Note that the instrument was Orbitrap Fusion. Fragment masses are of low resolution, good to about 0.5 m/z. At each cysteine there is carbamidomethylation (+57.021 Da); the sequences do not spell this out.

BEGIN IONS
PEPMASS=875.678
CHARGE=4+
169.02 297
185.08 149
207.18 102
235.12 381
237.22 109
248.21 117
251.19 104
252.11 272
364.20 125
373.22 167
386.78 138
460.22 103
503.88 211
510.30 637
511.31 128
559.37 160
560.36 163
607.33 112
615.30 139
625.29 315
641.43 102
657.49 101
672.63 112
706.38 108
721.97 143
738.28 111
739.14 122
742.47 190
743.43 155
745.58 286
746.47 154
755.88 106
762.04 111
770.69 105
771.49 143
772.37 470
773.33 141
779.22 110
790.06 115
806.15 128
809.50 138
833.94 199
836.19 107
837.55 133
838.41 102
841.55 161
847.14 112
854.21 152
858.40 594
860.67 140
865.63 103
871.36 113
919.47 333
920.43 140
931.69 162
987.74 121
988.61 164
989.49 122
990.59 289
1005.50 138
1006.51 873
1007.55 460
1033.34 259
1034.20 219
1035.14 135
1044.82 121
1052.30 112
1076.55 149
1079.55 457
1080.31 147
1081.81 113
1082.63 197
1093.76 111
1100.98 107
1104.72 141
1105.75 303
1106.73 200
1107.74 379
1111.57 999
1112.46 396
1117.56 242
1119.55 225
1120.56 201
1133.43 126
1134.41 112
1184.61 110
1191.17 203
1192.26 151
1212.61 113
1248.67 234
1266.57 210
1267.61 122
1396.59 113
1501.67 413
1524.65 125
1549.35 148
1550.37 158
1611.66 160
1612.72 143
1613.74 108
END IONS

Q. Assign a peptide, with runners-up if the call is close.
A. {"APPHELTEEEK(+8)QQILHSEEFLSFFDHSTR(+10)": 0.99}

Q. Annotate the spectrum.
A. b2 at 169.02; y1 at 185.08; y3 at 373.22; y6^2 at 386.78; y7^2 at 460.22; y8^2 at 503.88; y4 at 510.30; y4 13C at 511.31; y9^2 at 560.36; y5-H2O at 607.33; y5 at 625.29; y6 at 772.37; y6 13C at 773.33; p-H2O^4 at 871.36; y7 at 919.47; y7 13C at 920.43; y15^2 at 931.69; y8 at 1006.51; y8 13C at 1007.55; y17^2 at 1052.30; y27^3 at 1111.57; b19^2 at 1117.56; y9 at 1119.55; y9 13C at 1120.56; b10 at 1133.43; b10 13C at 1134.41; b20^2 at 1191.17; y20^2 or y10-H2O at 1248.67; y10 at 1266.57; y10 13C at 1267.61; y12 at 1524.65; y25^2 at 1549.35; y13 at 1611.66; y13 13C at 1612.72